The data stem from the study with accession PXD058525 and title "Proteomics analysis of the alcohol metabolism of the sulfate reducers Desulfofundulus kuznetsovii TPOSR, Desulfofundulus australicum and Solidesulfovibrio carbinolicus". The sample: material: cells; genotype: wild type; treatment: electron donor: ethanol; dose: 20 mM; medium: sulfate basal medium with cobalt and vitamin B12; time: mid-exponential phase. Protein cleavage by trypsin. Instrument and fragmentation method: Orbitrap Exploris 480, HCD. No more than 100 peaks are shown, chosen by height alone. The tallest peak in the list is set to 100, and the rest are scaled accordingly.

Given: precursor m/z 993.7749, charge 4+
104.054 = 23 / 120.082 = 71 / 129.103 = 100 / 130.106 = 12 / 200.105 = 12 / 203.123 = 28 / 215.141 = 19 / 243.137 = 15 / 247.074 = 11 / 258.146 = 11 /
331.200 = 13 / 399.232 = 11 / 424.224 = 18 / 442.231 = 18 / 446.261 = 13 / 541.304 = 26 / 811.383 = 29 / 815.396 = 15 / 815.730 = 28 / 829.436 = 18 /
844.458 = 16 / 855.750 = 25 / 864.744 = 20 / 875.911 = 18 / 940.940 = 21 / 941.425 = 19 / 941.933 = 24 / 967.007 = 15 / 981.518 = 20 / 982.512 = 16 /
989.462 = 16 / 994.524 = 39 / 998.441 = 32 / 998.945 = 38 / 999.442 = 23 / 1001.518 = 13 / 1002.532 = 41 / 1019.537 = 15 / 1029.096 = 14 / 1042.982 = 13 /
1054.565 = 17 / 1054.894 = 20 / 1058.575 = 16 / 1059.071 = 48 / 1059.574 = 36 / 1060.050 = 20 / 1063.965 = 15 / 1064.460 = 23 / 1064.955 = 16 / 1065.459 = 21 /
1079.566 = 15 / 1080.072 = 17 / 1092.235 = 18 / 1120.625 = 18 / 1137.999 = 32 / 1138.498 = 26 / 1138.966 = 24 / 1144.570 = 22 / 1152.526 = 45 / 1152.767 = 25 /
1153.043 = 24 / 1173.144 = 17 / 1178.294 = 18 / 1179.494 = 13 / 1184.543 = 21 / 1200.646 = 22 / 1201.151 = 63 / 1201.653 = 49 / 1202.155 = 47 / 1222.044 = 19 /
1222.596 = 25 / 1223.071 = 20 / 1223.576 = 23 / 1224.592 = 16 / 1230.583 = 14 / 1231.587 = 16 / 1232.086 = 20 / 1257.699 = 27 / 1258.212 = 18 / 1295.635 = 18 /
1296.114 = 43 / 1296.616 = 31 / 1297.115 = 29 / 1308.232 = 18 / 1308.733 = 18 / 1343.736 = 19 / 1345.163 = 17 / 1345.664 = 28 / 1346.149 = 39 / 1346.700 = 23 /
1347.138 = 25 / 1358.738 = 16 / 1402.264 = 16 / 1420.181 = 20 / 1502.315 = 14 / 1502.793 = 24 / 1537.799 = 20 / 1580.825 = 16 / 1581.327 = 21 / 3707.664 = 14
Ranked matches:
* EIAQVGTISANSDATIGNIIAEAMN[Deamidated]KVGKEGVITVEEAK	possible
Ions assigned: 104.054 Imm-M | 129.103 y1-H2O | 130.106 y1-H2O 13C | 215.141 a2 | 243.137 b2 | 258.146 VGT internal | 424.224 b4-H2O | 442.231 b4 | 541.304 b5 | 967.007 y18++ | 1001.518 y29+++ | 1002.532 y19++ | 1059.071 y20++ | 1059.574 y20++ 13C | 1201.151 y23++ | 1201.653 y23++ 13C | 1202.155 y23++ 13C2 | 1257.699 y24++ | 1308.232 y25++ | 1308.733 y25++ 13C | 1343.736 y26++ | 1580.825 y31++ | 1581.327 y31++ 13C